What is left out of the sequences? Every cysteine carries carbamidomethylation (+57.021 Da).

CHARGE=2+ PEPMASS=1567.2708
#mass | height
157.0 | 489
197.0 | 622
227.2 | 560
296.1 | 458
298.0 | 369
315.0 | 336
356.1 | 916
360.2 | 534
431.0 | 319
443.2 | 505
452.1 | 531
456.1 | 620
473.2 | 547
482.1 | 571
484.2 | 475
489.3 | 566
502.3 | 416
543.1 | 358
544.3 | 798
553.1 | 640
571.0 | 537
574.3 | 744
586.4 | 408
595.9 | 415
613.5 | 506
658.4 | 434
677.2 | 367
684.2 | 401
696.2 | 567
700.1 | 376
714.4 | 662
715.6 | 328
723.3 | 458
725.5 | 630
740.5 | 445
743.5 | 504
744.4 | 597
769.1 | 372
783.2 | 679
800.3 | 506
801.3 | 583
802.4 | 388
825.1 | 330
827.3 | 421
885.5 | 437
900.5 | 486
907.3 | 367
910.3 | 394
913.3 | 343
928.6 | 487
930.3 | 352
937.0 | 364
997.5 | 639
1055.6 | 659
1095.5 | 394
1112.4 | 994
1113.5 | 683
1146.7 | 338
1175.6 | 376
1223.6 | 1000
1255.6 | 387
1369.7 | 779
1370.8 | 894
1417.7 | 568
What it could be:
1) SPEEGAETPVYLALLPPGAEGPHGQFVQDK	90%
Calculated mass: 3132.5404 Da | Intensity explained: 23% | Backbone bonds with an ion: 8 of 29 | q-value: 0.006 | Measured neutral mass: 3132.527 Da
Peaks accounted for: 157.0 a2 | 296.1 b3-H2O | 443.2 b4 | 489.3 y4 | 700.1 b7 | 801.3 b8 | 802.4 b8 isotope | 997.5 b10 | 1055.6 y9 | 1112.4 y10 | 1113.5 y10 isotope | 1255.6 b12-H2O | 1369.7 y13

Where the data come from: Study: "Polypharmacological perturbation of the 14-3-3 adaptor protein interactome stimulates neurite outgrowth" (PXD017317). Sample organism: Rattus norvegicus. The sample: material: cortical neuron lysate; time: 7 days in vitro; extract: GST-14-3-3 epsilon pull-down. enzyme=trypsin. These spectra were measured on Orbitrap Fusion. Fragment tolerance: 0.5 m/z.